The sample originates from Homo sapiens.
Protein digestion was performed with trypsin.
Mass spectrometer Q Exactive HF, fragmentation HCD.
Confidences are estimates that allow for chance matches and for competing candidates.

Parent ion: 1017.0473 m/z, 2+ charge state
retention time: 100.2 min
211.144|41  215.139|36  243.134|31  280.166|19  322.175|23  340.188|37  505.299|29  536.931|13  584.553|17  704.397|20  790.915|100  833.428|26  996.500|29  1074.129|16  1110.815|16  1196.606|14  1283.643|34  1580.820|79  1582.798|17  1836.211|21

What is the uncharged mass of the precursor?
The neutral mass is 2032.080 Da, from (m/z − 1.00728) × 2.

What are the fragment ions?
ion	m/z
y5	505.30
y7 +AQ	704.40
y8 +E	833.43
y9 +Y	996.50
y10 +K[Lactyl]	1196.61
y11 +S	1283.64
y14 +PSL	1580.82
y14²⁺	790.92
b2 +EI	243.13
b3 +P	340.19
b3-H2O	322.18
a2	215.14
int IP	211.14

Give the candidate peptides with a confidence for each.
EIPLPSLSK[Lactyl]YEAQGSLTK, highly likely